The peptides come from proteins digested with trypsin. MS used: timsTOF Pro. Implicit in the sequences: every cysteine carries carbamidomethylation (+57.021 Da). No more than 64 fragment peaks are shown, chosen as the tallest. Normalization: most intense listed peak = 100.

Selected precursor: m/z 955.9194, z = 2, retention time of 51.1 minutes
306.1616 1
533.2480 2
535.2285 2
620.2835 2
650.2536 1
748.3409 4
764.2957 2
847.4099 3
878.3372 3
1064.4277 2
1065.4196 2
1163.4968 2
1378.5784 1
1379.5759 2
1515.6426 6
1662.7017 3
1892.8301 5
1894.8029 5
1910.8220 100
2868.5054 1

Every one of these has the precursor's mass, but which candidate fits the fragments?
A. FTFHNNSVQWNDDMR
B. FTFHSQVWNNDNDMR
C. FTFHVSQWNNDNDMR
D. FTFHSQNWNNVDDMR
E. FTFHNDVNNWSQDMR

Option B.

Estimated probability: 0.99
Marked peaks: 306.16 -> y2+, 535.23 -> y4+, 650.25 -> y5+, 764.30 -> y6+, 878.34 -> y7+, 1064.43 -> y8+, 1163.50 -> y9+, 1378.58 -> y11+, 1515.64 -> y12+, 1662.70 -> y13+, 533.25 -> b4+, 620.28 -> b5+, 748.34 -> b6+, 847.41 -> b7+, 1910.82 -> prec+